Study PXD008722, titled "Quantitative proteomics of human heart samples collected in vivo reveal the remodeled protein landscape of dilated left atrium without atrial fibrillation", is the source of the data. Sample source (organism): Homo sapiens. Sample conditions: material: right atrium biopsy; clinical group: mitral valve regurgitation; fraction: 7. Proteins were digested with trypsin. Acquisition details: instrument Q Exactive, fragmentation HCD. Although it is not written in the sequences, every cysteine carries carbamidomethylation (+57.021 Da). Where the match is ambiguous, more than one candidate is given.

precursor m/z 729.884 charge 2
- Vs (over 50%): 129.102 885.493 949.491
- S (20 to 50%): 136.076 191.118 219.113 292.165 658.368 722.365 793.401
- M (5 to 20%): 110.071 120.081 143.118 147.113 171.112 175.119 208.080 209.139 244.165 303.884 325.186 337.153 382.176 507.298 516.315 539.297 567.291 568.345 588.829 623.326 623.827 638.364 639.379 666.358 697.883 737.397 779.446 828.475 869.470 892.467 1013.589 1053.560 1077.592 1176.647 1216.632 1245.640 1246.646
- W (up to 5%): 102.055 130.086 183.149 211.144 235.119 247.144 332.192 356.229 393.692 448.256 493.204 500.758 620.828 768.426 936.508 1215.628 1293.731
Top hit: AFYKGVAPLW[Trp->Kynurenin]M[Oxidation]R
Estimated confidence: strong
Modified residues: oxidation to kynurenine on W10 and oxidation on M11
Theoretical neutral mass: 1457.7489 Da
From protein: Solute carrier family 25 member 3 (SLC25A3, Q00325)
Protein positions: 215-226
Precursor neutral mass: 1457.753 Da
Order not shown by the fragments: A1-F2, P8-M11
Identified fragments: 120.081 imm(F), 136.076 imm(Y), 175.119 y1+, 191.118 a2+, 219.113 b2+, 325.186 internal-GVAP, 356.229 internal-KGVA, 382.176 b3+, 448.256 internal-YKGV, 507.298 y9-CH4SO++, 539.297 y9++, 567.291 b5+, 588.829 y10-CH4SO++, 620.828 y10++, 638.364 a6+, 658.368 y5-CH4SO+, 666.358 b6+, 697.883 prec-CH4SO++, 722.365 y5+, 737.397 b7+, 793.401 y6+, 828.475 y7-CH4SO+, 885.493 y8-CH4SO+, 892.467 y7+, 949.491 y8+, 1013.589 y9-CH4SO+, 1077.592 y9+, 1176.647 y10-CH4SO+